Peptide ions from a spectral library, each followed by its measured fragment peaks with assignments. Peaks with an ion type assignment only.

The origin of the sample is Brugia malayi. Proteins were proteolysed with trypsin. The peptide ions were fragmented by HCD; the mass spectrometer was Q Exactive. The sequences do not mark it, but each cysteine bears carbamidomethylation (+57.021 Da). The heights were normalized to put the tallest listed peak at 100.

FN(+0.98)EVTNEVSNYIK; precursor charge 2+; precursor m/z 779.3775
102.055 7 Imm-E
120.081 100 Imm-F
129.102 9 y1-18
130.086 10 y1-17
136.075 21 Imm-Y
147.113 13 y1
173.128 2 int(VT-28)
183.112 6 int(VT-18)
201.123 6 int(VT)
202.082 12 int(SN)
211.107 4 int(EV-18)
216.097 11 int(TN)
217.081 14 int(N(+0.98)E-28)
226.082 4 int(NE-18)
229.118 3 int(EV)
244.092 7 int(NE)
245.076 20 int(N(+0.98)E)
245.091 2 b2-18
250.118 4 int(NY-28)
260.196 7 y2
263.102 24 b2
278.113 4 int(NY)
343.160 3 int(NEV)
344.143 7 int(N(+0.98)EV)
345.139 8 int(TNE)
364.149 11 a3
365.144 8 int(SNY)
374.134 3 b3-18
392.144 13 b3
423.259 4 y3
444.207 4 int(EVTN)
463.218 6 a4
491.213 5 b4
537.302 3 y4
624.333 13 y5
723.402 8 y6
770.367 3 precursor-18^2
852.444 5 y7
966.488 10 y8
1067.535 23 y9
1166.604 13 y10
Probability: 98%